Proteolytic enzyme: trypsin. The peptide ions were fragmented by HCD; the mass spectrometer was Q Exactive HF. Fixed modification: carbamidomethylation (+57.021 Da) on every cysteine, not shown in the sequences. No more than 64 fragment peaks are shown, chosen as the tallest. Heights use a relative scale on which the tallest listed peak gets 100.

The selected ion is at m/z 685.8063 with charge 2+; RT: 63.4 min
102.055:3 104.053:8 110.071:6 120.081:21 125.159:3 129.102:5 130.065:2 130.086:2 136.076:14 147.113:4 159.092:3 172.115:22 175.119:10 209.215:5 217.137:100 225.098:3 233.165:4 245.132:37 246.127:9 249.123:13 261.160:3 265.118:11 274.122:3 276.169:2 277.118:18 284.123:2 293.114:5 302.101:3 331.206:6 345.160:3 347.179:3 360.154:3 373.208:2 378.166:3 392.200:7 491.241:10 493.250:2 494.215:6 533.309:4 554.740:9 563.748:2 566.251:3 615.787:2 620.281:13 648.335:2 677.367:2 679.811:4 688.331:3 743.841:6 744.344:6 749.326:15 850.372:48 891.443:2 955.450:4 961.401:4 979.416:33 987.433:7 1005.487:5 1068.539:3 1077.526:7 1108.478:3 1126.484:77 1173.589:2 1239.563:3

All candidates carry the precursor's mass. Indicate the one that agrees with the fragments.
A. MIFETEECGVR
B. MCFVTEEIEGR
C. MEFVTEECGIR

A, sequence MIFETEECGVR.

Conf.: almost certain, 99%
Assignments: a(2) at 217.137, y(9) at 1126.484, y(7) at 850.372, b(2) at 245.132, y(8) at 979.416, F immonium at 120.081, internal FE at 277.118, y(6) at 749.326, internal FE-CO at 249.123, y(5) at 620.281, y(1) at 175.119, y(4) at 491.241, y(9)-H2O^2 at 554.740, M immonium at 104.053, b(3) at 392.200, y(3) at 331.206, internal IF-CO at 233.165, y(8)-H2O at 961.401, internal FET at 378.166, y(9)-H2O at 1108.478, internal IF at 261.160, E immonium at 102.055, y(10) at 1239.563, internal FET-H2O at 360.154, y(9)^2 at 563.748